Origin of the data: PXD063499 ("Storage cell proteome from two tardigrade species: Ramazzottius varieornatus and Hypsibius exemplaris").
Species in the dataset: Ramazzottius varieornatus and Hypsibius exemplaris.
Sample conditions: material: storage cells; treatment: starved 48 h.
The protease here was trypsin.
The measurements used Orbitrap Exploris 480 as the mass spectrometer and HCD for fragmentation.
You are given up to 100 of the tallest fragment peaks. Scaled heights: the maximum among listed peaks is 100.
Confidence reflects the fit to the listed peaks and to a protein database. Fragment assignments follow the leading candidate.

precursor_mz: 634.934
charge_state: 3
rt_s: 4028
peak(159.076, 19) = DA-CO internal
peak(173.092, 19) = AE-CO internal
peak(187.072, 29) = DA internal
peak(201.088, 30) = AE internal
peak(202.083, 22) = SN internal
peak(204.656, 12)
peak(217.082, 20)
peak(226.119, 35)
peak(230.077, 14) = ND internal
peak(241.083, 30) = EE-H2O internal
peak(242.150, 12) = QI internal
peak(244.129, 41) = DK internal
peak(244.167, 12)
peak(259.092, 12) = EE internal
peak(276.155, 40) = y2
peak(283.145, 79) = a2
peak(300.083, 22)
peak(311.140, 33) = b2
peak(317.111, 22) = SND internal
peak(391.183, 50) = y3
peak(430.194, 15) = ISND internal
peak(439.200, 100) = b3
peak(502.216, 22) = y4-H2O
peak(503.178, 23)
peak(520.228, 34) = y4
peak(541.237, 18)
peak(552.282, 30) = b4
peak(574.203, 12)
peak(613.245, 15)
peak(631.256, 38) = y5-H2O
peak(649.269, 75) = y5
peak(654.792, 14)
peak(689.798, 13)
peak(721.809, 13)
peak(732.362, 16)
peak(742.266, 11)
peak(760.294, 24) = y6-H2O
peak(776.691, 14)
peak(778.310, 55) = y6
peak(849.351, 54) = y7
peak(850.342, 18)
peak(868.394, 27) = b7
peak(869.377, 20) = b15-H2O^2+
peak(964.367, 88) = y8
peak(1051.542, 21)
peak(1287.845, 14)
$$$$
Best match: YFQISNDADAEEEDKE (prob. 99%)
Modified residues: none
Molecular formula: C80H115N19O35
Monoisotopic mass: 1901.7803 Da
Bonds covered: 11 of 15
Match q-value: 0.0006
Stretches of unproven order: Y1-F2, S5-D7, K15-E16